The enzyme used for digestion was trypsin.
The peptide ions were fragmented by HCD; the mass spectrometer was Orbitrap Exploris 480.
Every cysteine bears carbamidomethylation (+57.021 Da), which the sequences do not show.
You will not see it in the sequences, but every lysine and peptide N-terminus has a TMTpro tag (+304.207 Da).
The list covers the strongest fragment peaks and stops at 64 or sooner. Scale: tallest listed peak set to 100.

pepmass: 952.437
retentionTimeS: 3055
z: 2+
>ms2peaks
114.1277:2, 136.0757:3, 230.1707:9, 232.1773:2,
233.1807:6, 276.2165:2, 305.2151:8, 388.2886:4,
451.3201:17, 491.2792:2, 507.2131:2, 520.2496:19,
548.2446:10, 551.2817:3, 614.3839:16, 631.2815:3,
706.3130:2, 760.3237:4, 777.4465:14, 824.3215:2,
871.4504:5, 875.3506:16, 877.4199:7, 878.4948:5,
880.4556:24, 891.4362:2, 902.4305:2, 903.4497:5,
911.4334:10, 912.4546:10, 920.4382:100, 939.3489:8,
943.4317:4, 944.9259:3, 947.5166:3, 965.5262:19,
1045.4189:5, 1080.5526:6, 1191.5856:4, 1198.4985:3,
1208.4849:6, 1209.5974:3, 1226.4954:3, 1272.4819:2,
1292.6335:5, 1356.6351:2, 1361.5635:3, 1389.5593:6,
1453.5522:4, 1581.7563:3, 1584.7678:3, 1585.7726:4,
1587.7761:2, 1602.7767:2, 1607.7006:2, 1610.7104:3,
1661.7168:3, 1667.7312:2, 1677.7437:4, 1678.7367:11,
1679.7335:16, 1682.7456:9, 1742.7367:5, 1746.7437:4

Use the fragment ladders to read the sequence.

With m/z 952.437 and charge 2+, the precursor has a neutral mass of 1902.859 Da.

We read the y series from the C-terminus, starting from water plus a proton (19.018):
y1 451.3201: +432.3023 = K(+304.21)
y2 614.3839: +163.0638 = Y
y3 777.4465: +163.0626 = Y
y4 878.4948: +101.0483 = T
y5 965.5262: +87.0314 = S
y6 1080.5526: +115.0264 = D
y7 1209.5974: +129.0448 = E
y8 1356.6351: +147.0377 = M(+15.99)
Difference between MH+ and the last y ion: 547.23 = Y(+79.97) with the terminal +304.21

In the b series, reading runs from the N-terminus and begins at a proton (1.007):
b1 548.2446: +547.2373 = Y(+79.97) with the terminal +304.21
b3 824.3215: +276.0769 = a gap consistent with E + M(+15.99)
b4 939.3489: +115.0274 = D
b? 1453.5522: +514.2033 = unidentified residues
Mass difference, last b ion to MH+ minus H2O: 432.30 = K(+304.21)

The spectrum matches Y(+79.97)M(+15.99)EDSTYYK, whose calculated mass is 1902.861 Da.

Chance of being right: 0.99
What each peak is:
m/z 136.0757: imm. Y
m/z 305.2151: intact tag
m/z 451.3201: y1
m/z 520.2496: a1
m/z 548.2446: b1
m/z 614.3839: y2
m/z 631.2815: b2-CH4SO
m/z 760.3237: b3-CH4SO
m/z 777.4465: y3
m/z 824.3215: b3
m/z 875.3506: b4-CH4SO
m/z 878.4948: y4
m/z 903.4497: precursor-H3PO4 2+
m/z 920.4382: precursor-CH4SO 2+
m/z 939.3489: b4
m/z 943.4317: precursor-H2O 2+
m/z 947.5166: y5-H2O
m/z 965.5262: y5
m/z 1080.5526: y6
m/z 1191.5856: y7-H2O
m/z 1209.5974: y7
m/z 1226.4954: b7-CH4SO
m/z 1272.4819: b7-H2O
m/z 1292.6335: y8-CH4SO
m/z 1356.6351: y8
m/z 1389.5593: b8-CH4SO
m/z 1453.5522: b8